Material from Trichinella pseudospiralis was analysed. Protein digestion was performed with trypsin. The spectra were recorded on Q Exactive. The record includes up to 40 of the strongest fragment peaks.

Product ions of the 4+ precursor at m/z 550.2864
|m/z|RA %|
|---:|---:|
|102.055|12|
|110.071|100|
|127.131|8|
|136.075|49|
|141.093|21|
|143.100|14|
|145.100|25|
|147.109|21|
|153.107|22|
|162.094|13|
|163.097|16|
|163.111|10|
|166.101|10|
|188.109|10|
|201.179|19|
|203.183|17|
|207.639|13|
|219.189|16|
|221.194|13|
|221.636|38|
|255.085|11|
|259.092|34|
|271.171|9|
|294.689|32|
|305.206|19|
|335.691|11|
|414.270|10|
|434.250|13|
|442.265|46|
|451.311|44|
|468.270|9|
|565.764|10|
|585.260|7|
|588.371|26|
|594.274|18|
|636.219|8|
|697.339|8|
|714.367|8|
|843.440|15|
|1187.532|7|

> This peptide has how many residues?
It contains 13 residues.

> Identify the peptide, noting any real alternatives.
[iTRAQ8plex]-HVEETDDGYFIHK[iTRAQ8plex]
Estimated probability: 99%

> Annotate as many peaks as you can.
{"451.31": "y1", "588.37": "y2", "294.69": "y2^2", "442.27": "b1", "221.64": "b1^2", "271.17": "b2^2", "335.69": "b3^2", "565.76": "b7^2", "1187.53": "b8", "594.27": "b8^2", "585.26": "b8-H2O^2", "414.27": "a1", "102.06": "immonium E", "110.07": "immonium H", "136.08": "immonium Y"}

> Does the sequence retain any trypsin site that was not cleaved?
Zero.

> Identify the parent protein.
Enteropeptidase (Tmprss15, A0A0V1FWX8), residues 415 to 427.

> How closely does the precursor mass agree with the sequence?
The m/z calculates to 550.2889, so the error is -4.5 ppm.